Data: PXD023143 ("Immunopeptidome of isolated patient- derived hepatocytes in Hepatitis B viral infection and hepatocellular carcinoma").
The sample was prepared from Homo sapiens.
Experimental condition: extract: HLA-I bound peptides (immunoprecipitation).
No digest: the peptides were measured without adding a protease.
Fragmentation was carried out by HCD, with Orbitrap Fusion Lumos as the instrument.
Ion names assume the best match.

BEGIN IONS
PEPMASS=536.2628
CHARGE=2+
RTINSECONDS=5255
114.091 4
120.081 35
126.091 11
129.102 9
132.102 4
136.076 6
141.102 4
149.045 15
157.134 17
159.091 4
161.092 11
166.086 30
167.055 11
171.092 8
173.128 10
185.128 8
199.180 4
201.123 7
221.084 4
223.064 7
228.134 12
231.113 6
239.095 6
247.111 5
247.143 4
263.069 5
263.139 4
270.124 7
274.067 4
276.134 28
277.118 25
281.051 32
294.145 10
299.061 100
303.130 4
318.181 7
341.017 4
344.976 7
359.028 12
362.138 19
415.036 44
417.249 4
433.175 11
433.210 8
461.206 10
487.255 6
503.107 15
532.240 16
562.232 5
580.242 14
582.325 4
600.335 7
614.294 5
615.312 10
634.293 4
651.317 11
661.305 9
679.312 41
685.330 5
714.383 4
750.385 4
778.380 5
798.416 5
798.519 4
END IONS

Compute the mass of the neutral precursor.
The neutral mass is 1070.511 Da, from (m/z − 1.00728) × 2.

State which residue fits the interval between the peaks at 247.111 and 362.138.
It works out to 115.027, which fits aspartate (D) (residue mass 115.027).

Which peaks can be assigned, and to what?
y(1): 166.086
y(2): 294.145
b(2): 247.111
b(3): 362.138
b(4): 461.206
b(5): 532.240
b(6): 679.312
b(7): 778.380
y(2)-H2O: 276.134
y(2)-NH3: 277.118
b(6)-CH4SO: 615.312
b(6)-H2O: 661.305
b(7)-CH4SO: 714.383
a(4): 433.210
a(6): 651.317
a(7): 750.385
int. VAF: 318.181
int. VAFV: 417.249
int. M(ox)DVA: 433.175
immonium F: 120.081

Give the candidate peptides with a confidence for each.
  VM(ox)DVAFVQF [99%]

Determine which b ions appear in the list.
b2, b3, b4, b5, b6 and b7.

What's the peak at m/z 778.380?
The peak at m/z 778.380 comes from b(7), that is, the first 7 residues (VMDVAFV), charge 1+.

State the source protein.
BOS complex subunit NOMO2 (NOMO2, Q5JPE7), residues 493 to 501; number of other genes with the same peptide: 1.

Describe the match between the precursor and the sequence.
By calculation the m/z is 536.2626, which means an error of +0.4 ppm.